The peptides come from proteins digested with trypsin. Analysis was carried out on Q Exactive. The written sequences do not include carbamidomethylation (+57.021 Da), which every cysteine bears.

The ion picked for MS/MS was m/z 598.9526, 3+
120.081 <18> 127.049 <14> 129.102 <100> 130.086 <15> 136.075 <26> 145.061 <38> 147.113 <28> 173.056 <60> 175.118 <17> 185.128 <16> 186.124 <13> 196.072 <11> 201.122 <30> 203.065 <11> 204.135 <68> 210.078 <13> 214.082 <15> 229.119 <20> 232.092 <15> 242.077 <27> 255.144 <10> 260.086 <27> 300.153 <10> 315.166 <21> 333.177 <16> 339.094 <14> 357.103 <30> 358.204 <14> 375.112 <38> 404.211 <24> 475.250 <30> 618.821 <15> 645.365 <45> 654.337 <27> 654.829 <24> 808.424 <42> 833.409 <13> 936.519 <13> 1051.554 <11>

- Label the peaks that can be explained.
  147.113 → y1
204.135 → y2
333.177 → y3
404.211 → y4
475.250 → y5
645.365 → y7
808.424 → y8
936.519 → y9
1051.554 → y10
618.821 → y12(2+)
654.337 → y13(2+)
173.056 → b2
260.086 → b3
375.112 → b4
129.102 → y1-18
130.086 → y1-17
186.124 → y2-18
315.166 → y3-18
242.077 → b3-18
357.103 → b4-18
145.061 → a2
232.092 → a3
185.128 → IA internal
203.065 → SD internal
229.119 → DI internal
136.075 → imm. Y

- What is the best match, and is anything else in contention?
    DGSDIAANDKYGLAAEGK (confidence 0.99)